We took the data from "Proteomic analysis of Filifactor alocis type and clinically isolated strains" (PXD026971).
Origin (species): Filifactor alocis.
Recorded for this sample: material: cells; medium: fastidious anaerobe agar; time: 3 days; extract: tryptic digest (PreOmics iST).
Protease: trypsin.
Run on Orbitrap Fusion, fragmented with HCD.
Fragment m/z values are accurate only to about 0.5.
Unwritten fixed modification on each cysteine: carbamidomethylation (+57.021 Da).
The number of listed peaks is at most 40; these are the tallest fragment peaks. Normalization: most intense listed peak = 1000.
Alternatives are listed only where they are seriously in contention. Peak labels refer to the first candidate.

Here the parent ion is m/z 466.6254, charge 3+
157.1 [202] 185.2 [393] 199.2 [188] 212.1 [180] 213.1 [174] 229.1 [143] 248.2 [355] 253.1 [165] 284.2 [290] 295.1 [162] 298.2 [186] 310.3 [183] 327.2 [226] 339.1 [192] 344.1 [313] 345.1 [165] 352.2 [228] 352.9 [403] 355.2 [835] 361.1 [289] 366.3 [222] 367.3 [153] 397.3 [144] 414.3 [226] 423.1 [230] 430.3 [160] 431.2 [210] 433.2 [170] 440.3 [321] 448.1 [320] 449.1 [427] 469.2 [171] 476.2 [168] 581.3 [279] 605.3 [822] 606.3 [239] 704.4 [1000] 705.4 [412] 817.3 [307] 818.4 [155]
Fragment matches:
| m/z | ion |
|---|---|
| 248.2 | y2 |
| 361.1 | y3 |
| 476.2 | y4 |
| 605.3 | y5 |
| 704.4 | y6 |
| 352.9 | y6 2+ |
| 817.3 | y7 |
| 185.2 | b2 |
| 298.2 | b3 |
| 581.3 | b6 |
| 397.3 | b8 2+ |
| 157.1 | a2 |
| 606.3 | y5 isotope |
| 705.4 | y6 isotope |
| 818.4 | y7 isotope |
Proposed peptides:
* LALIGIIVEDLTK (confidence 99%)
PTMs: none | Elemental formula: C65H116N14O19 | Mass error: +0.2 ppm | Share of listed intensity explained: 47% | Cleavages seen: 8 of 12 | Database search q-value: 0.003 | Taxon: Filifactor alocis | Residues whose order the peaks leave open: L1-A2, I4-I6, T12-K13